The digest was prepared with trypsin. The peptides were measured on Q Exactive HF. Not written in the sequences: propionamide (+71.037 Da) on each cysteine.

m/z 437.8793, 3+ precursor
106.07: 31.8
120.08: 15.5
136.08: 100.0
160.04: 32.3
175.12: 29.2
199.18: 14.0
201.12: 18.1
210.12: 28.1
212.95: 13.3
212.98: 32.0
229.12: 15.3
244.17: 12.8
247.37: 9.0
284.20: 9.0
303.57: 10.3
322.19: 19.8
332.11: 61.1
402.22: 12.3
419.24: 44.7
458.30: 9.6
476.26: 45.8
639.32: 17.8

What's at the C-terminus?
The residue is arginine (R).

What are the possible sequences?
SEDLLDYGPFR (firm, 99%)

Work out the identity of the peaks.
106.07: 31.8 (?)
120.08: 15.5 (Imm-F)
136.08: 100.0 (Imm-Y)
160.04: 32.3 (?)
175.12: 29.2 (y1)
199.18: 14.0 (?)
201.12: 18.1 (internal-DL-CO)
210.12: 28.1 (y3 2+)
212.95: 13.3 (?)
212.98: 32.0 (?)
229.12: 15.3 (internal-DL)
244.17: 12.8 (?)
247.37: 9.0 (?)
284.20: 9.0 (?)
303.57: 10.3 (?)
322.19: 19.8 (y2)
332.11: 61.1 (b3)
402.22: 12.3 (y3-NH3)
419.24: 44.7 (y3)
458.30: 9.6 (?)
476.26: 45.8 (y4)
639.32: 17.8 (y5)

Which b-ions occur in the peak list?
b3.

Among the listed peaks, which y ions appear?
y1, y2, y3, y4 and y5.

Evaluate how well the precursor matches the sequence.
Compared with the calculated m/z (437.8787), the error amounts to +1.4 ppm.

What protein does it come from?
Dolichyl-diphosphooligosaccharide--protein glycosyltransferase subunit 1 (RPN1, A0AAA9TFB6), residues 289 to 299.